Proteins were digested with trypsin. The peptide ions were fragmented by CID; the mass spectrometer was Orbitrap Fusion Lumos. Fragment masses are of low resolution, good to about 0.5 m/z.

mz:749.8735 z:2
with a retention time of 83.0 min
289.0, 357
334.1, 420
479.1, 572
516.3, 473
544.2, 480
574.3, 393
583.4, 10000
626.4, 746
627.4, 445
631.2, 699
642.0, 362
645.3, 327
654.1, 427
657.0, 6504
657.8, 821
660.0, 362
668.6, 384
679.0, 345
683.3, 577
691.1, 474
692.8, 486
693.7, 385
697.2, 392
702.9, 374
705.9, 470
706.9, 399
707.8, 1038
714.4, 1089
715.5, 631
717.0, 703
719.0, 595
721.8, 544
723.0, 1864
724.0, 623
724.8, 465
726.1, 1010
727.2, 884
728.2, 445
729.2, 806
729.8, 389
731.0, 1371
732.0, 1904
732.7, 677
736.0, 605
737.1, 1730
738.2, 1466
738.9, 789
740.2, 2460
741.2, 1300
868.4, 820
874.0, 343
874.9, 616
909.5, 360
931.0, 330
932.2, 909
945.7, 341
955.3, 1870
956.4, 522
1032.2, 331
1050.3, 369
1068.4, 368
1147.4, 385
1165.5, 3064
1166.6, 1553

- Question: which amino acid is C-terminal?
  That is lysine (K).

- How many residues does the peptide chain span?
  Peptide length = 14 residues.

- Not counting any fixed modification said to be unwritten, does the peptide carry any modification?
  No, nothing to report.

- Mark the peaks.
  479.1 (y5) | 626.4 (y6 +F) | 868.4 (y8 +IE) | 955.3 (y9 +S) | 1068.4 (y10 +L) | 1165.5 (y11 +P) | 583.4 (y11++) | 657.0 (y12++ +F) | 334.1 (b3 +GEF) | 544.2 (b5 +PL) | 631.2 (b6 +S) | 516.3 (a5) | 956.4 (y9 13C) | 1166.6 (y11 13C)

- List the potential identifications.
  GEFPLSIEFTSSGK
ID confidence: 99%